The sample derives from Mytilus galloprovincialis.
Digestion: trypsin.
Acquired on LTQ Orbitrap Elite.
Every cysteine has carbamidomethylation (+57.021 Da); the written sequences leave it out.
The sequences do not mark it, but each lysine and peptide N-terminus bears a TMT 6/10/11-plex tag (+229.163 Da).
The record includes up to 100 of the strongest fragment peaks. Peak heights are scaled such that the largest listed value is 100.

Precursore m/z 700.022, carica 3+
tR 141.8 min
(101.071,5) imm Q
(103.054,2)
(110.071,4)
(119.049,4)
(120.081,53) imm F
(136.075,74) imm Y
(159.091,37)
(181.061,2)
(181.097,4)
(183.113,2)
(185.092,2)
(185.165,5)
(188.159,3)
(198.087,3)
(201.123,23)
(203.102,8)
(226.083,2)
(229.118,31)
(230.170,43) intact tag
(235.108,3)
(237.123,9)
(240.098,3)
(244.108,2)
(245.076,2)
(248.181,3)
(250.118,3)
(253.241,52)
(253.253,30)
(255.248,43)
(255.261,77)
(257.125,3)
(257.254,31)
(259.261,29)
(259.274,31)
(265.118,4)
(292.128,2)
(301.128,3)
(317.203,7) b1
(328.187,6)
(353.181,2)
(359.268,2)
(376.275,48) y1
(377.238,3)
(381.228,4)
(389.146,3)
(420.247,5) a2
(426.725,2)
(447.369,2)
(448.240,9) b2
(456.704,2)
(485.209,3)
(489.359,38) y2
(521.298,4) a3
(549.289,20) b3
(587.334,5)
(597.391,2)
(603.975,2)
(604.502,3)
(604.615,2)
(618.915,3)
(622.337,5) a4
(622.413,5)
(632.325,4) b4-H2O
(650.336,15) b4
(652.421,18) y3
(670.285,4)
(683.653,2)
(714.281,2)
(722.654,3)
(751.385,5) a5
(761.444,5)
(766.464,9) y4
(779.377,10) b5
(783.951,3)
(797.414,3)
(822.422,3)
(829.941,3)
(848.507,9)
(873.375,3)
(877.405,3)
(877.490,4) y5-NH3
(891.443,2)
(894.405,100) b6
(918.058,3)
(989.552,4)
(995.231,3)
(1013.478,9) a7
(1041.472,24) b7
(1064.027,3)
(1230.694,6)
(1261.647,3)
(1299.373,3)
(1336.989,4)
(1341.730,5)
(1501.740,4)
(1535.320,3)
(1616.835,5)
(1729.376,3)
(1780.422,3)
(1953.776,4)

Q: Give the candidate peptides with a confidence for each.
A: SMTTEDFYQNYLK (99%)

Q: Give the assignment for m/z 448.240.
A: The m/z 448.240 peak is b2, meaning the first 2 residues (SM), charge 1+.

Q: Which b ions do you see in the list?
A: b1, b2, b3, b4, b5, b6 and b7.

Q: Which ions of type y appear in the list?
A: y1, y2, y3 and y4.